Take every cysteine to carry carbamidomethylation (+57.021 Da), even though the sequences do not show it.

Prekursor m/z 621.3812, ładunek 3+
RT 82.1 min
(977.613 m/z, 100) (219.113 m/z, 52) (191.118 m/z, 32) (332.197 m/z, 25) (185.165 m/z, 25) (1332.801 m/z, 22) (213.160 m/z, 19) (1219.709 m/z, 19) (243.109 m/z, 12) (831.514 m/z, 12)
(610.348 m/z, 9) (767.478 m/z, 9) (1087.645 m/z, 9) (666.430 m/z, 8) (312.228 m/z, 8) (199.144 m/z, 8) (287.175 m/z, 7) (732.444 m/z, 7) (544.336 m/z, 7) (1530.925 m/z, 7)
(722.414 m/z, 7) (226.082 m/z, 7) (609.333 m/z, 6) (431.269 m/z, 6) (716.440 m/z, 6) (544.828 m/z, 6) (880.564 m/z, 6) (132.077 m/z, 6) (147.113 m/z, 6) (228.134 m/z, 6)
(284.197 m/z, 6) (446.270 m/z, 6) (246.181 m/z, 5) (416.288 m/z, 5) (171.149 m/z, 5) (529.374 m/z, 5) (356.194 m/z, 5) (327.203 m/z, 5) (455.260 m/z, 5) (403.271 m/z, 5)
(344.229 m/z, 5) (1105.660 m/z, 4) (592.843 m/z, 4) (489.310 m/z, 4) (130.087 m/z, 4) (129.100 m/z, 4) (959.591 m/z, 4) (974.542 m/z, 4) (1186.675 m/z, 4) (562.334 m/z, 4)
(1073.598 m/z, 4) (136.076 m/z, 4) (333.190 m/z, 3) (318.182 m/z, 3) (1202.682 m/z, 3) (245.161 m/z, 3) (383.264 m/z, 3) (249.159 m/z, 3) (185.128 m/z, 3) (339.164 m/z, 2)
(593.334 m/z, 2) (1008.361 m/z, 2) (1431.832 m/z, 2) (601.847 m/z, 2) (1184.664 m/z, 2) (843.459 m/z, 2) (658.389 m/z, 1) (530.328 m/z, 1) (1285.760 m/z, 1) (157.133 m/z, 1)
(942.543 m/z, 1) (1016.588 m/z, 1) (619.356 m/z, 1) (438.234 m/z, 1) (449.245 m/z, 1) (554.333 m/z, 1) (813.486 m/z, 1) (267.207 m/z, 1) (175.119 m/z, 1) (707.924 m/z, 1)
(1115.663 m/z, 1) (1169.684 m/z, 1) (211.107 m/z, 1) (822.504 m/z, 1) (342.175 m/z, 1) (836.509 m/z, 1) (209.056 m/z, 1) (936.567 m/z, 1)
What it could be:
#1 FALVVLNQPLTHLGLVK (firm)
PTMs: none | Elemental formula: C89H148N22O21 | Cleavages seen: 14 of 16 | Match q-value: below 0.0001 | Source protein: Thiamine pyrophosphokinase (SMACR_05633, A0A8S8ZM02) | Taxon: Sordaria macrospora | Precursor neutral mass: 1861.122 Da | Order not fixed by the main ion series: F1-A2, G14-L15
Fragment matches: 147.11 is y1; 246.18 is y2; 416.29 is y4; 529.37 is y5; 666.43 is y6; 767.48 is y7; 880.56 is y8; 977.61 is y9; 489.31 is y9 2+; 1105.66 is y10; 1219.71 is y11; 1332.80 is y12; 716.44 is y13 2+; 1530.93 is y14; 822.50 is y15 2+; 219.11 is b2; 332.20 is b3; 431.27 is b4; 530.33 is b5; 130.09 is y1-NH3; 959.59 is y9-H2O; 1087.65 is y10-H2O; 544.34 is y10-H2O 2+; 544.83 is y10-NH3 2+; 1202.68 is y11-NH3; 601.85 is y11-NH3 2+; 707.92 is y13-NH3 2+; 658.39 is b12-H2O 2+; 191.12 is a2; 403.27 is a4; 157.13 is internal AL-CO; 171.15 is internal VV-CO; 185.13 is internal AL; 185.17 is internal LV-CO; 199.14 is internal VV; 213.16 is internal LV; 228.13 is internal LN; 243.11 is internal NQ; 284.20 is internal ALV; 312.23 is internal LVV; 327.20 is internal VLN; 356.19 is internal LNQ; 383.26 is internal ALVV; 455.26 is internal VLNQ; 562.33 is internal PLTHL; 619.36 is internal PLTHLG

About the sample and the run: Taxon: Sordaria macrospora. Conditions of this sample: strain: R19027 (wild type); genotype: wild type; genome: PRJNA391581; material: mycelium; time: 7 days; medium: BMM liquid medium; method: trypsin digestion, pH 8. For digestion, trypsin was used.